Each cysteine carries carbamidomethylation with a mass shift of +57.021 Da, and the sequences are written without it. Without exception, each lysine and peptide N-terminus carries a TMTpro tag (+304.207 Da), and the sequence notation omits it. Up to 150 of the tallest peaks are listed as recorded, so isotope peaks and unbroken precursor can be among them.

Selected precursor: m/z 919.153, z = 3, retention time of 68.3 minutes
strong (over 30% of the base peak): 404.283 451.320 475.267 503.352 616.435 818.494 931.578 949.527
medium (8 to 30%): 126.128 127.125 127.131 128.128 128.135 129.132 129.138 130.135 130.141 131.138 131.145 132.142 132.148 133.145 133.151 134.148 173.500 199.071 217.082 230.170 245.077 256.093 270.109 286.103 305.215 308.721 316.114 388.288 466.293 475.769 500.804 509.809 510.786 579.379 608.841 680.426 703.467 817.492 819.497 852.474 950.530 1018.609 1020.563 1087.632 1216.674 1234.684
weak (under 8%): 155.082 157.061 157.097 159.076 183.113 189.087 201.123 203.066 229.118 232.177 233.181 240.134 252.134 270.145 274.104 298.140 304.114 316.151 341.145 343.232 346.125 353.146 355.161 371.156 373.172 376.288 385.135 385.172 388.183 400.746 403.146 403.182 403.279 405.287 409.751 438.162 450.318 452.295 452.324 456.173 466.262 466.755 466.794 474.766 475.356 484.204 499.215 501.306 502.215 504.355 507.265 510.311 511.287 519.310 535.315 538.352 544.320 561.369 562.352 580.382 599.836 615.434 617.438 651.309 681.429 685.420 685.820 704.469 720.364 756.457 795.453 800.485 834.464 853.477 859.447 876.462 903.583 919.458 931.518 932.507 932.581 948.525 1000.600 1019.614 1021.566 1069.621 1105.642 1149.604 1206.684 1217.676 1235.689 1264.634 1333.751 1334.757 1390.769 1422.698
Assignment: VVISDISSEVGTDEAPGDTQK (confident)
Modifications: only the fixed ones | Chemical formula: C105[13C]14H197N25[15N]4O44 | Calculated mass: 2754.4420 Da | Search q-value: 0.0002 | Protein's organism: Rattus norvegicus | Neutral mass: 2754.437 Da
Peak assignments: 126.13 reporter, 127.13 reporter, 127.13 reporter, 128.13 reporter, 128.14 reporter, 129.13 reporter, 129.14 reporter, 130.14 reporter, 130.14 reporter, 131.14 reporter, 131.15 reporter, 132.14 reporter, 132.15 reporter, 133.15 reporter, 133.15 reporter, 134.15 reporter, 155.08 int(PG), 157.10 int(VG), 159.08 int(GT), 183.11 int(IS-H2O), 189.09 int(SE-CO), 199.07 int(SE-H2O), 201.12 int(IS), 203.07 int(SD), 217.08 int(SE), 229.12 int(DI), 245.08 int(DE), 256.09 int(GTD-H2O), 270.11 int(PGD), 274.10 int(GTD), 286.10 int(SSE-H2O), 298.14 int(EAP), 304.11 int(SSE), 305.22 intact tag, 316.11 int(DEA), 316.15 int(ISD), 341.15 int(APGD), 346.13 int(TDE), 355.16 int(EAPG), 371.16 int(PGDT), 373.17 int(SEVG), 376.29 a1, 403.15 int(GTDE), 403.18 int(SDIS), 404.28 b1, 405.29 b1 M+1, 451.32 y1, 452.32 y1 M+1, 466.26 y6-H2O 2+, 466.76 y6-NH3 2+, 475.27 y6 2+, 475.36 a2, 475.77 y6 2+ M+1, 499.22 int(PGDTQ), 503.35 b2, 504.36 b2 M+1, 510.79 y7 2+, 511.29 y7 2+ M+1, 561.37 y2-H2O, 562.35 y2-NH3, 579.38 y2, 580.38 y2 M+1, 616.44 b3, 617.44 b3 M+1, 680.43 y3, 681.43 y3 M+1, 703.47 b4, 704.47 b4 M+1, 795.45 y4, 800.49 b5-H2O, 818.49 b5, 819.50 b5 M+1, 834.46 y5-H2O, 852.47 y5, 853.48 y5 M+1, 903.58 a6, 931.52 y6-H2O, 931.58 b6, 932.51 y6-NH3, 932.58 b6 M+1, 949.53 y6, 950.53 y6 M+1, 1000.60 b7-H2O, 1018.61 b7, 1019.61 b7 M+1, 1020.56 y7, 1021.57 y7 M+1, 1087.63 b8-H2O, 1105.64 b8, 1149.60 y8, 1206.68 a9, 1216.67 b9-H2O, 1217.68 b9-H2O M+1, 1234.68 b9, 1235.69 b9 M+1, 1264.63 y9, 1333.75 b10, 1334.76 b10 M+1, 1390.77 b11, 1422.70 y11

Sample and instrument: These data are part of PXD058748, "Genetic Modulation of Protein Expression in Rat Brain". The sample under study is from Rattus norvegicus. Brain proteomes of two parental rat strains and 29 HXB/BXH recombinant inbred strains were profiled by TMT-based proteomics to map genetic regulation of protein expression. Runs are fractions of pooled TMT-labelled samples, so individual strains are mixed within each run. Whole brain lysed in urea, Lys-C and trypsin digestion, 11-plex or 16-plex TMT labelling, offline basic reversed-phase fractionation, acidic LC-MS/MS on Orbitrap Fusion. Sample details: material: whole brain. The digesting enzyme was trypsin. Recorded with HCD fragmentation (instrument: Orbitrap Fusion).